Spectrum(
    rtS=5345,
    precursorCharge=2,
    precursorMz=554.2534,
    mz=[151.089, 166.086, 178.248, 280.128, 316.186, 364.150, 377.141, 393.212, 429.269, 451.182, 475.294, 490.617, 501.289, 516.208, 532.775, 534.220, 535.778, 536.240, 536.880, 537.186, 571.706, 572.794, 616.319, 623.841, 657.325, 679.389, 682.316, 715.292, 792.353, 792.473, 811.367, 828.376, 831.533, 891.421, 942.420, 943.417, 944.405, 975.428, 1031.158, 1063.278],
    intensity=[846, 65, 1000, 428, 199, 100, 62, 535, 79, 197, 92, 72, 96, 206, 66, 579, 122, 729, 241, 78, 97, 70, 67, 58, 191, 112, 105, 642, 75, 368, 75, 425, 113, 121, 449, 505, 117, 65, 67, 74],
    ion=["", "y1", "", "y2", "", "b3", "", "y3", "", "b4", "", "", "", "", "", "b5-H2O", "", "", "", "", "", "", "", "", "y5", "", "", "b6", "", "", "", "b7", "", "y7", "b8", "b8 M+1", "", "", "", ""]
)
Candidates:
* SEFSTYLNF | 99%
Chemical formula: C52H70N10O17
Calculated monoisotopic mass: 1106.4920 Da
Explained intensity: 44%
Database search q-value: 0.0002

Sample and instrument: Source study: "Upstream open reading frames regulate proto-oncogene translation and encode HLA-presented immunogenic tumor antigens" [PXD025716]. The sample under study is from Homo sapiens. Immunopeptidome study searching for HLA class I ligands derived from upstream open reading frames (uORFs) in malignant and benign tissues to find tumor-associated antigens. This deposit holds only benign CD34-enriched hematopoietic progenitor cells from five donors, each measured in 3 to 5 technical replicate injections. Sample conditions: material: CD34-enriched hematopoietic progenitor cells from mobilized blood; clinical group: benign (no hematological malignancy); extract: HLA class I peptides (W6/32 immunoaffinity); method: nano-LC-MS/MS, Orbitrap Fusion Lumos, CID, positive. Undigested sample; no protease applied. Precursor fragmentation: CID.